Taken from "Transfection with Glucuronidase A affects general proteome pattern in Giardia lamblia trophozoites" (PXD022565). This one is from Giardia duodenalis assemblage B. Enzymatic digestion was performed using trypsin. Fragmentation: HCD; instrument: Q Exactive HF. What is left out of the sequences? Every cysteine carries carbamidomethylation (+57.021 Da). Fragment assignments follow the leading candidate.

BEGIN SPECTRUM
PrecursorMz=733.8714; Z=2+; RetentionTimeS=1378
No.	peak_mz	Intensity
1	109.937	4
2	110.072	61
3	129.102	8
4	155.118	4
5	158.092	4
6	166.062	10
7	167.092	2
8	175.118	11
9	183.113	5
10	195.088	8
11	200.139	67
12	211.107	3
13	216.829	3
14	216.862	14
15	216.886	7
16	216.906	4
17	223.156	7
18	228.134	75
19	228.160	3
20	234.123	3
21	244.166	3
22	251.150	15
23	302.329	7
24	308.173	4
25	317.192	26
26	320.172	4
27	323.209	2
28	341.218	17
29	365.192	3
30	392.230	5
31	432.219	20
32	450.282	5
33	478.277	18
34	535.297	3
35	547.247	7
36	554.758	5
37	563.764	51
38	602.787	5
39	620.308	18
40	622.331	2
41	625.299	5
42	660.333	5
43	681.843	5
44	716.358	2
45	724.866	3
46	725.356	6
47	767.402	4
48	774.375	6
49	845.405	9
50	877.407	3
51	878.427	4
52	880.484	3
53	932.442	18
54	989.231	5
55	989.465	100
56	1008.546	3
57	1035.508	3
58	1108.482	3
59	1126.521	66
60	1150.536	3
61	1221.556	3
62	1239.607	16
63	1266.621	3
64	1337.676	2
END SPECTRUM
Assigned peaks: y10 (989.465) | b2 (228.134) | a2 (200.139) | y11 (1126.521) | H immonium (110.072) | y11^2+ (563.764) | y3 (317.192) | y4 (432.219) | y9 (932.442) | y12^2+ (620.308) | b4 (478.277) | b3 (341.218) | y12 (1239.607) | int. IH (251.150) | y1 (175.118) | y8 (845.405) | int. HG (195.088) | y5 (547.247) | int. IH-28 (223.156) | prec-17^2+ (725.356) | y7 (774.375) | y11-18^2+ (554.758) | b12-17^2+ (602.787) | a4 (450.282) | y6 (660.333) | y1-17 (158.092) | int. IHG (308.173) | prec-18^2+ (724.866) | b5 (535.297) | b2-17 (211.107) | b11 (1150.536) | int. HG-28 (167.092) | b6 (622.331) | b3-18 (323.209)
ID: NIIHGSANLDDAAR
How sure: very high, 99%
Alternatives: none
Modifications: none; Calculated mass: 1465.7274 Da; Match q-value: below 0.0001